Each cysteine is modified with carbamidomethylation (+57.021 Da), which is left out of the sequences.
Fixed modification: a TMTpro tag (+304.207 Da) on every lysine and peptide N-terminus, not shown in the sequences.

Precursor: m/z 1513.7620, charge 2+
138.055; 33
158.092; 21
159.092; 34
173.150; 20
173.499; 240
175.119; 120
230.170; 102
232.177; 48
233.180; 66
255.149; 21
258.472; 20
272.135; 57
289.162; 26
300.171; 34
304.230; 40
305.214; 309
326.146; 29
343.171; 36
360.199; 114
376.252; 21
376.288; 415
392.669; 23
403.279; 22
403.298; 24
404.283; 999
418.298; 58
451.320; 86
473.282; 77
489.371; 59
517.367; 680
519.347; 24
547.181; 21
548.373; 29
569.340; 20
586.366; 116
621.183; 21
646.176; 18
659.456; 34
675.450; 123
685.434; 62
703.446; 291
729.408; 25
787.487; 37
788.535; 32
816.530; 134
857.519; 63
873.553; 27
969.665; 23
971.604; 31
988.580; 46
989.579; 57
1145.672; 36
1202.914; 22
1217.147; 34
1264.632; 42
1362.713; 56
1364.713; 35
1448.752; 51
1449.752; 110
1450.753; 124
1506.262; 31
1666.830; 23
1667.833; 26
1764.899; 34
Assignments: b1 at 404.28; b2 at 517.37; a1 at 376.29; cleaved tag at 305.21; b3 at 703.45; b4 at 816.53; a3 at 675.45; y1 at 175.12; y5 at 586.37; y3 at 360.20; y4 at 473.28; y8 at 857.52; y6 at 685.43; a2 at 489.37; y2-NH3 at 272.14; b6 M+1 at 989.58; b9 at 1362.71; y14 at 1448.75; b6 at 988.58; y3-NH3 at 343.17; internal LW at 300.17; imm. W at 159.09; a4 at 788.54; b5 at 873.55; y2 at 289.16; y1-NH3 at 158.09; y5-NH3 at 569.34
What it could be: {"VLWLGDCDVTDSGCSSLATVLLANR": 0.99}
Calculated monoisotopic mass: 3025.5173 Da
Matched intensity: 71%
Cleavages seen: 15 of 24
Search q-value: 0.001
Protein: Ribonuclease inhibitor (Rnh1, P29315)
Position in protein: 369-393
Protein's organism: Rattus norvegicus
Measured neutral mass: 3025.509 Da

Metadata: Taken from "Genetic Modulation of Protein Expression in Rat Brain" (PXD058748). Sampled organism(s): Rattus norvegicus. Sample details: material: whole brain. Cleavage enzyme: trypsin. Note that the data were acquired on Orbitrap Fusion with HCD fragmentation.